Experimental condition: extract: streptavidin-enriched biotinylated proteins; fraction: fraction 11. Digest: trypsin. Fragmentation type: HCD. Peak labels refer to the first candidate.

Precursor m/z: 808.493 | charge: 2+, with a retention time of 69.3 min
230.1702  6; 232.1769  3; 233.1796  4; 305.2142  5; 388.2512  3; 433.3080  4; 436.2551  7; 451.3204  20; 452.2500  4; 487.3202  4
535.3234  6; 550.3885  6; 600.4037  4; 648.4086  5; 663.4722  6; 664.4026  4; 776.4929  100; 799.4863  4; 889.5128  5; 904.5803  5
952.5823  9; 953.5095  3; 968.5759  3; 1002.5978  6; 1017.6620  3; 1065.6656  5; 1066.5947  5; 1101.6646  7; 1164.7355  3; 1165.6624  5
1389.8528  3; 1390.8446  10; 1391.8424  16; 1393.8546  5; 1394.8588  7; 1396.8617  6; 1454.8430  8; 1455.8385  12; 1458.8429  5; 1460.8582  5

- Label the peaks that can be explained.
  305.2142 (whole tag), 433.3080 (y_1-18), 451.3204 (y_1), 452.2500 (b_1), 487.3202 (b_2-64), 550.3885 (y_2), 600.4037 (b_3-64), 663.4722 (y_3), 664.4026 (b_3), 776.4929 (precursor-64(2+)), 799.4863 (precursor-18(2+)), 889.5128 (b_6-64), 952.5823 (y_6), 953.5095 (b_6), 1002.5978 (b_7-64), 1065.6656 (y_7), 1066.5947 (b_7), 1101.6646 (b_8-64), 1164.7355 (y_8), 1165.6624 (b_8)

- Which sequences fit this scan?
  (+304.21)-M(+15.99)VIGTMLVK(+304.21) (strong, 95%)

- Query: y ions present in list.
  y1, y2, y3, y6, y7 and y8.

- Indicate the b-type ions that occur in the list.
  b1, b3, b6, b7 and b8.

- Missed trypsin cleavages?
  None present.